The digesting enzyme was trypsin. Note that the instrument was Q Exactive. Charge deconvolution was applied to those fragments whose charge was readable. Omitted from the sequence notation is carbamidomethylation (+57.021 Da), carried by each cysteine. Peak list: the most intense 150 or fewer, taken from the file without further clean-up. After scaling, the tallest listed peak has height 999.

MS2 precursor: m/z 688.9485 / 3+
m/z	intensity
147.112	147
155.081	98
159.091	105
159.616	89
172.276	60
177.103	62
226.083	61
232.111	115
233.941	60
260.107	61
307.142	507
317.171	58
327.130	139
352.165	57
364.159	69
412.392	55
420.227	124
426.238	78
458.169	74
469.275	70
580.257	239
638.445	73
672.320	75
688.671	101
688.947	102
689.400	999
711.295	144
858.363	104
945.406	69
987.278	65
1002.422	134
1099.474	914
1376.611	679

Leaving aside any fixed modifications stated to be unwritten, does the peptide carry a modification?
Yes: oxidation on M4.

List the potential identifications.
ENTM[+15.9949]CVNTPGSFMCICK
Posterior probability: 99%

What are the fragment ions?
147.11  y(1)
155.08  internal PG
226.08  b(2)-H2O
232.11  internal CV-CO
260.11  internal CV
307.14  y(2)
327.13  b(3)-H2O
420.23  y(3)
580.26  y(4)
688.95  parent+++
711.30  y(5)
858.36  y(6)
945.41  y(7)
1002.42  y(8)
1099.47  y(9)

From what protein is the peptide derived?
Protein kinase C-binding protein NELL2 (NELL2, Q99435), residues 453 to 469.

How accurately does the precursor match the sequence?
The calculated m/z equals 688.9487; accordingly, the error equals -0.3 ppm.

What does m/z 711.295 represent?
At m/z 711.295 the ion is y(5), which denotes the last 5 residues (MCICK), charge 1+.

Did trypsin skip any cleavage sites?
Missed cleavages: none.